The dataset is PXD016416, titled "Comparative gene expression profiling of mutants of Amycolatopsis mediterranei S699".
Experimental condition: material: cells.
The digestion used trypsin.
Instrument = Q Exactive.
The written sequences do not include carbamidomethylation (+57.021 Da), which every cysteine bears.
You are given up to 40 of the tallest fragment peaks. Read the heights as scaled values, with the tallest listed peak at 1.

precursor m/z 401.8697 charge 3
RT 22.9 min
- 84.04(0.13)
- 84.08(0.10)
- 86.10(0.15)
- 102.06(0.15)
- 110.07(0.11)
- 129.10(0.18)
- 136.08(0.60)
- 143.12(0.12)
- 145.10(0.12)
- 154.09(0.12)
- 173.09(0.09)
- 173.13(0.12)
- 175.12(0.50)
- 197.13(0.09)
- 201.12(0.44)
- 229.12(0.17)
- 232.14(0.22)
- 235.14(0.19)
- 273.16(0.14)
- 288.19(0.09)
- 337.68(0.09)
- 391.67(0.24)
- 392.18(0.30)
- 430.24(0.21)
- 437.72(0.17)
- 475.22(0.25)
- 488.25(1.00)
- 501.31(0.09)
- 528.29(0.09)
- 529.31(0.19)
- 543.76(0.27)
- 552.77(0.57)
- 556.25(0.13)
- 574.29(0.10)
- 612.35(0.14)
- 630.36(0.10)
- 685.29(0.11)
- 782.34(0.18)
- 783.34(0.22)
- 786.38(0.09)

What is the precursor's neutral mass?
First m/z − 1.00728, then × 3: 1202.587 Da.

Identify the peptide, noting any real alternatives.
  VETAEEVRDR (0.99)

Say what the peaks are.
y(1) at 175.12, y(4)²⁺ at 273.16, y(5)²⁺ at 337.68, y(7)²⁺ at 437.72, y(8)²⁺ at 488.25, y(9)²⁺ at 552.77, b(2) at 229.12, y(4)-NH3 at 528.29, y(6)-NH3 at 786.38, y(9)-H2O²⁺ at 543.76, a(2) at 201.12, int. TA-CO at 145.10, int. TA at 173.09, imm E-H2O at 84.04, imm E at 102.06
Probable co-eluting peptide: RTTAVTVQDGR [z=3] - y(2) at 232.14, b(4) at 430.24, y(4) at 475.22, b(5) at 529.31, y(5) at 574.29, b(6) at 630.36